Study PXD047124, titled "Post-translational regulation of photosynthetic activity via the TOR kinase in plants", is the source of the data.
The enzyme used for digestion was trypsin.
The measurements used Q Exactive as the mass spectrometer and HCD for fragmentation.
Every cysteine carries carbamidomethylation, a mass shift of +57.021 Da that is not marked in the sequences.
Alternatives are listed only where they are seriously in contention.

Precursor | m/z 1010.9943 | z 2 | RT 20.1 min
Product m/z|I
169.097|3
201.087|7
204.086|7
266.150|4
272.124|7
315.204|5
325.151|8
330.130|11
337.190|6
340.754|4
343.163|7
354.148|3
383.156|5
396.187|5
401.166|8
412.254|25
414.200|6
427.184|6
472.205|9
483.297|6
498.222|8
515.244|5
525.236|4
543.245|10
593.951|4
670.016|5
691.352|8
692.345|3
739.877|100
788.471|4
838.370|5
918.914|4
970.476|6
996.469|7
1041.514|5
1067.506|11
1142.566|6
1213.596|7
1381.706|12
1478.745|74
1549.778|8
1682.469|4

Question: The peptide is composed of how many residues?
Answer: The peptide is 22 residues long.

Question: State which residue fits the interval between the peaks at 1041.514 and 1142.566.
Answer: The two peaks differ by 101.052; this matches threonine (T), residue mass 101.048.

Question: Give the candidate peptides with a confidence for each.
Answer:
1. AAEEAAPPAATATAEGEAPPAK - 0.99

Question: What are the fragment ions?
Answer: y3 (315.204), y4 (412.254), y5 (483.297), y10 (970.476), y11 (1041.514), y12 (1142.566), y13 (1213.596), y15 (1381.706), y15++ (691.352), y16 (1478.745), y16++ (739.877), y17 (1549.778), b3 (272.124), b4 (401.166), b5 (472.205), b6 (543.245), b4-H2O (383.156), b6-H2O (525.236), a6 (515.244), int AP (169.097), int AE (201.087), int APP (266.150), int AEE (330.130)

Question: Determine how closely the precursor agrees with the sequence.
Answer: The calculated m/z comes out at 1010.9947, for an error of -0.4 ppm.

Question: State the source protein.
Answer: Photosystem I reaction center subunit IV B, chloroplastic (PSAEB, Q41229, Nicotiana sylvestris), residues 52 to 73; number of other genes with the same peptide: 1.